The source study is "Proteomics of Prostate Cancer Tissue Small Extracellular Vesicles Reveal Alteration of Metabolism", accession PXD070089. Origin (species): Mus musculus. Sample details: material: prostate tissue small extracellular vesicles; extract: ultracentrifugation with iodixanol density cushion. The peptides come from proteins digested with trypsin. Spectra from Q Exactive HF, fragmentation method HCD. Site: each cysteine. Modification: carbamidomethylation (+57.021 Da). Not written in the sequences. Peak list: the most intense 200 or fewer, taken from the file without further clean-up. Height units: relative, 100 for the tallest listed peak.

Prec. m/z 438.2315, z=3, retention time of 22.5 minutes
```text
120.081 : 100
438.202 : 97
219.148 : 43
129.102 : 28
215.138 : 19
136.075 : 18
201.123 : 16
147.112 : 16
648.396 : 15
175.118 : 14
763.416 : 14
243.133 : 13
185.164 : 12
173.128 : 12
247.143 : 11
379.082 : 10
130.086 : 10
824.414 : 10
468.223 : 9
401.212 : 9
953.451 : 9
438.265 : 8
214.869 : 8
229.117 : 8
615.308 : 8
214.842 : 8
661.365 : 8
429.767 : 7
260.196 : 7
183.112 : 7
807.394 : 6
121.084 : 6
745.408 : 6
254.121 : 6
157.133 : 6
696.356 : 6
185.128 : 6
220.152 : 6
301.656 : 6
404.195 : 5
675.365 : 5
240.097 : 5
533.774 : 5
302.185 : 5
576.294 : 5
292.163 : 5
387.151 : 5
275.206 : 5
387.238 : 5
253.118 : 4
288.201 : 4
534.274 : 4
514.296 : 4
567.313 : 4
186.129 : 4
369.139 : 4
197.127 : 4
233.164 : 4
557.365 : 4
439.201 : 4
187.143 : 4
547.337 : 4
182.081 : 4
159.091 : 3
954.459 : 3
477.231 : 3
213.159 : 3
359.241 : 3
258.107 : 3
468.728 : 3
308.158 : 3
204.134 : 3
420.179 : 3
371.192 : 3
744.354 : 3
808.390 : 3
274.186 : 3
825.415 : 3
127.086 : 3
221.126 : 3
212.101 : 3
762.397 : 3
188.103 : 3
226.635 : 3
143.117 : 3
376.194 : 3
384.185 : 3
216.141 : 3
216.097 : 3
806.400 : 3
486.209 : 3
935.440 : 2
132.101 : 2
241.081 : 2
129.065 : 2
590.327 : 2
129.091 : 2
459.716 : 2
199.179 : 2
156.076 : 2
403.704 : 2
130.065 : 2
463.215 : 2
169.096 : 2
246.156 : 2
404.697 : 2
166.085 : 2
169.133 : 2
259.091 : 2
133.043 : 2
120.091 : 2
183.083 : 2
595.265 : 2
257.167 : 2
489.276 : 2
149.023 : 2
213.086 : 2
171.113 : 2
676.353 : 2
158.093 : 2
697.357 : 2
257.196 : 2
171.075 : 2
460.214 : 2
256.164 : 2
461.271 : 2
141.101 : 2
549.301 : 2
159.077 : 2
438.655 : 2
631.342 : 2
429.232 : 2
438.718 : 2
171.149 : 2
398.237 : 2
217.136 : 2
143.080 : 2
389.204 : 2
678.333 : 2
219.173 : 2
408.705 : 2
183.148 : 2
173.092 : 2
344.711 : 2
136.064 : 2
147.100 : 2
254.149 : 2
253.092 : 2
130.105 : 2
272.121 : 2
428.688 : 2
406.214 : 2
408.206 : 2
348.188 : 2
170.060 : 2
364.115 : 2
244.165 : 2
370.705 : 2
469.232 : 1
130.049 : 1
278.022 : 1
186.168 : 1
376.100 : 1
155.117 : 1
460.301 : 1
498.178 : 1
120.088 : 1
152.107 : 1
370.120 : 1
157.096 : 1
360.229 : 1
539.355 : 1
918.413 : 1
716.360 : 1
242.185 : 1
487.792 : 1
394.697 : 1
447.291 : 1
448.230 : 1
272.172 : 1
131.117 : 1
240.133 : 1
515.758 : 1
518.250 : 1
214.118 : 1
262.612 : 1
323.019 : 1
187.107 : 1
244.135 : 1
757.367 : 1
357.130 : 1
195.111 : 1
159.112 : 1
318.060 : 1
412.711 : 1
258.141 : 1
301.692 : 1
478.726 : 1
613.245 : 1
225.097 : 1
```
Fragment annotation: 147.11 y1 +K; 275.21 y2 +K; 567.31 y4 +EY; 696.36 y5 +E; 824.41 y6 +Q; 412.71 y6 2+; 953.45 y7 +E; 477.23 y7 2+; 533.77 y8 2+ +L; 389.20 y9 3+ +V; 247.14 b2 +FV; 360.23 b3 +L; 489.28 b4 +E; 129.10 y1-H2O; 130.09 y1-NH3; 257.20 y2-H2O; 549.30 y4-H2O; 806.40 y6-H2O; 807.39 y6-NH3; 403.70 y6-H2O 2+; 404.20 y6-NH3 2+; 935.44 y7-H2O; 468.22 y7-H2O 2+; 219.15 a2; 461.27 a4; 369.14 internal-EQE-H2O; 371.19 internal-LEQ; 387.15 internal-EQE; 120.08 immonium F; 136.08 immonium Y; 121.08 immonium F 13C; 220.15 a2 13C; 404.70 y6-NH3 2+ 13C; 468.73 y7-H2O 2+ 13C; 469.23 y7-H2O 2+ 13C2; 534.27 y8 2+ 13C; 697.36 y5 13C; 825.42 y6 13C; 954.46 y7 13C
ID: FVLEQEEYKK [99%]
PTMs: none
Molecular formula: C61H93N13O19
Monoisotopic mass: 1311.6711 Da
Mass error: +1.2 ppm
Matched intensity: 36%
Cleavages seen: 8 of 9
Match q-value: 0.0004
Observed mass: 1311.673 Da
Stretches of unproven order: E7-Y8